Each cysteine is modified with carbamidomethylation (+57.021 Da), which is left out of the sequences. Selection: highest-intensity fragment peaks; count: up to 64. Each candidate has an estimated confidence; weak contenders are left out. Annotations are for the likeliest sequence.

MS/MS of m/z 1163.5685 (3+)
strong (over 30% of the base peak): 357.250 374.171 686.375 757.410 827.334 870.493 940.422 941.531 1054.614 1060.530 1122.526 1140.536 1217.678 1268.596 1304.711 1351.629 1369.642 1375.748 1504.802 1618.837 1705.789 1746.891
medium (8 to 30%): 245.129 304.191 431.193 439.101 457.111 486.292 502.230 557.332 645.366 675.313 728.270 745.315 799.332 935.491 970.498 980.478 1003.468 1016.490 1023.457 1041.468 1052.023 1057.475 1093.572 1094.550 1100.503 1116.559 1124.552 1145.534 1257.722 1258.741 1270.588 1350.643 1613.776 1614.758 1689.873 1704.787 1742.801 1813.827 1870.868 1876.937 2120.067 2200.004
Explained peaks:
| m/z | ion |
|---|---|
| 1304.711 | y12 |
| 1369.642 | b13 |
| 357.250 | y3 |
| 941.531 | y9 |
| 1375.748 | y13 |
| 757.410 | y7 |
| 1268.596 | b12 |
| 940.422 | b9 |
| 1054.614 | y10 |
| 870.493 | y8 |
| 827.334 | b8 |
| 1217.678 | y11 |
| 1351.629 | b13-H2O |
| 1140.536 | b11 |
| 1618.837 | y15 |
| 1746.891 | y17 |
| 1060.530 | y20++ |
| 686.375 | y6 |
| 1122.526 | b11-H2O |
| 374.171 | PFE internal |
| 1504.802 | y14 |
| 557.332 | y5 |
| 1041.468 | b10 |
| 2120.067 | y20 |
| 245.129 | PF internal |
| 431.193 | PFEG internal |
| 1742.801 | b16 |
| 1023.457 | b10-H2O |
| 486.292 | y4 |
| 1689.873 | y16 |
| 1613.776 | b15 |
| 1057.475 | b20++ |
| 1870.868 | b18 |
| 728.270 | b7 |
| 1052.023 | y20-NH3++ |
| 502.230 | PFEGA internal |
Call: GMDTEGHVITVQTPFEGANEASYLALAEAEPLK
Chance of being right: 0.99
Calculated monoisotopic mass: 3487.6817 Da; Matched intensity: 76%; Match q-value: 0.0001; Protein match: Antiviral protein (ski2, P74686); Taxon: Synechocystis sp.

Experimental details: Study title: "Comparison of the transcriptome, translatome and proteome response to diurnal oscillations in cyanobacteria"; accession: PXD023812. The sample under study is from Synechocystis sp. PCC 6803 substr. GT-I. Experimental condition: strain: PCC 6803 substrain GT-I; material: cells; medium: BG-11; setting: turbidostat photobioreactor, artificial day-night light regime, 7% CO2. Cleavage enzyme: trypsin. MS/MS on Q Exactive HF, fragmentation by HCD.